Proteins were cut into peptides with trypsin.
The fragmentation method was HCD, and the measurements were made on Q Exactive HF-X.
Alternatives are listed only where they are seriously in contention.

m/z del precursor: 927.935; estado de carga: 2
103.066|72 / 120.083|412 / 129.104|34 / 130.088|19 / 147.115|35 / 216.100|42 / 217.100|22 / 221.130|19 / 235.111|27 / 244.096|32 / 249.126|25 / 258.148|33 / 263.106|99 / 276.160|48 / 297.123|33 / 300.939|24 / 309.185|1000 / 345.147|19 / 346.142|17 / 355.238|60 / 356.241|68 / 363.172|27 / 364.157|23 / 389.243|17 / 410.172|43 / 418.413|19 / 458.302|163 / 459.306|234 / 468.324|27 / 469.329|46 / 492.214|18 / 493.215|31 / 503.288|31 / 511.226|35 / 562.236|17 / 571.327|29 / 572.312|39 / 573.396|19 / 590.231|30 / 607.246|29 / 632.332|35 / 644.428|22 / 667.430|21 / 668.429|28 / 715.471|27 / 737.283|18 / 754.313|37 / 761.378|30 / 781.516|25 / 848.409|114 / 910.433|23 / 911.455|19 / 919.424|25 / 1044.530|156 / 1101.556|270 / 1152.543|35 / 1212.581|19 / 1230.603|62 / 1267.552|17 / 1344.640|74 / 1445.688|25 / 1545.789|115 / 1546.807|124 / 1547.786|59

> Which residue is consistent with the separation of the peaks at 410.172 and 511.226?
Gap: 101.054 | Match: threonine (T) | Residue mass: 101.048

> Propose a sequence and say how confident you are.
FDFTNEGPVSEENIEK
Match probability: 99%
Alternative assignments: nothing close

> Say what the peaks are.
147.12 (y(1)); 276.16 (y(2)); 389.24 (y(3)); 503.29 (y(4)); 632.33 (y(5)); 761.38 (y(6)); 848.41 (y(7)); 1044.53 (y(9)); 1101.56 (y(10)); 1230.60 (y(11)); 1344.64 (y(12)); 1445.69 (y(13)); 263.11 (b(2)); 410.17 (b(3)); 511.23 (b(4)); 754.31 (b(6)); 129.10 (y(1)-H2O); 130.09 (y(1)-NH3); 258.15 (y(2)-H2O); 1212.58 (y(11)-H2O); 493.22 (b(4)-H2O); 737.28 (b(6)-NH3); 235.11 (a(2)); 919.42 (precursor-NH3 2+); 345.15 (internal TNE); 346.14 (internal DFT-H2O); 363.17 (internal FTN); 364.16 (internal DFT); 492.21 (internal FTNE); 120.08 (Imm-F)

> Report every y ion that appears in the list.
y1, y2, y3, y4, y5, y6, y7, y9, y10, y11, y12 and y13.

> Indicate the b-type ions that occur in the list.
b2, b3, b4 and b6.

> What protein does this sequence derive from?
Alanine--tRNA ligase (alaS, A0AB35G0M1, Leuconostoc gelidum), residues 613 to 628 (not unique: other genes encoding it, 1).

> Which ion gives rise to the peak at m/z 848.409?
That's y(7) at m/z 848.409, in other words the last 7 residues (SEENIEK), charge 1+.